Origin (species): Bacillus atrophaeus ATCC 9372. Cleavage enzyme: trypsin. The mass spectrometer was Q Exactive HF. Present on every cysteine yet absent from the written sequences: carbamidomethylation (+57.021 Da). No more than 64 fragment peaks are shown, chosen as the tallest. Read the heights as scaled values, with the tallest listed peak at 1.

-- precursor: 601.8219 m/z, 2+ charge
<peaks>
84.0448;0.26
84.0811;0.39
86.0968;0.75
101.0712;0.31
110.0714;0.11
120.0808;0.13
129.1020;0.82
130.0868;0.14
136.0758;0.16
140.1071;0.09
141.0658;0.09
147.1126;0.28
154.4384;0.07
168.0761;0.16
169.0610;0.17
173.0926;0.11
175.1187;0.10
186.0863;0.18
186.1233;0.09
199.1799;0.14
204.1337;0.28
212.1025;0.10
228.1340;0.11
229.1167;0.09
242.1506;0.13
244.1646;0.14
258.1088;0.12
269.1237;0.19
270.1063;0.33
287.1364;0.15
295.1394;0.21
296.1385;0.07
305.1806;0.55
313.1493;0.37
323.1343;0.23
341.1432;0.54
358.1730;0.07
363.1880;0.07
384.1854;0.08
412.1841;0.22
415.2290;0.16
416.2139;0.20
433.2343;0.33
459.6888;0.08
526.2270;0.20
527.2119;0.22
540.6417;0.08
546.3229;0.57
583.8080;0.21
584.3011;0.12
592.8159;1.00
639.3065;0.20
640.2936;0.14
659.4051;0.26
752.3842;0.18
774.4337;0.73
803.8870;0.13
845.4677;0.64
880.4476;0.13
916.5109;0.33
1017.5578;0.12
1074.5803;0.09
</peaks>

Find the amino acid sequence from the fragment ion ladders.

For precursor m/z 601.8219 and charge 2+: neutral mass 1201.629 Da.

In the y series, reading runs from the C-terminus and begins at water plus a proton (19.018):
y1 147.1126: +128.0948 = K
y2 204.1337: +57.0211 = G
y3 305.1806: +101.0469 = T
y4 433.2343: +128.0537 = Q
y5 546.3229: +113.0886 = L/I
y6 659.4051: +113.0822 = L/I
y7 774.4337: +115.0286 = D
y8 845.4677: +71.0340 = A
y9 916.5109: +71.0432 = A
y10 1017.5578: +101.0469 = T
y11 1074.5803: +57.0225 = G
Spacing between the final y ion and MH+: 128.06 = Q

b fragments, read from the N-terminus, starting with one proton (1.007):
b2 186.0863: +185.0790 = a mass that would fit A + N, or G + Q
b3 287.1364: +101.0501 = T
b4 358.1730: +71.0366 = A

Assigned peptide QGTAADIIQTGK, theoretical mass 1201.630 Da. The masses do not tell L from I, so that choice is not read from the ladders.

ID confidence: near certain
What each peak is:
147.1126	y1
204.1337	y2
305.1806	y3
433.2343	y4
546.3229	y5
659.4051	y6
774.4337	y7
845.4677	y8
916.5109	y9
1017.5578	y10
1074.5803	y11
186.0863	b2
287.1364	b3
358.1730	b4
129.1020	y1-H2O
130.0868	y1-NH3
186.1233	y2-H2O
415.2290	y4-H2O
416.2139	y4-NH3
168.0761	b2-H2O
169.0610	b2-NH3
269.1237	b3-H2O
270.1063	b3-NH3
341.1432	b4-NH3
412.1841	b5-NH3
526.2270	b6-H2O
527.2119	b6-NH3
639.3065	b7-H2O
640.2936	b7-NH3
752.3842	b8-H2O
880.4476	b9-H2O
101.0712	a1
592.8159	parent-H2O²⁺
173.0926	internal TA
229.1167	internal DI
242.1506	internal IQ
258.1088	internal AAD
84.0448	imm. Q-NH3
84.0811	imm. K-NH3
86.0968	imm. L/I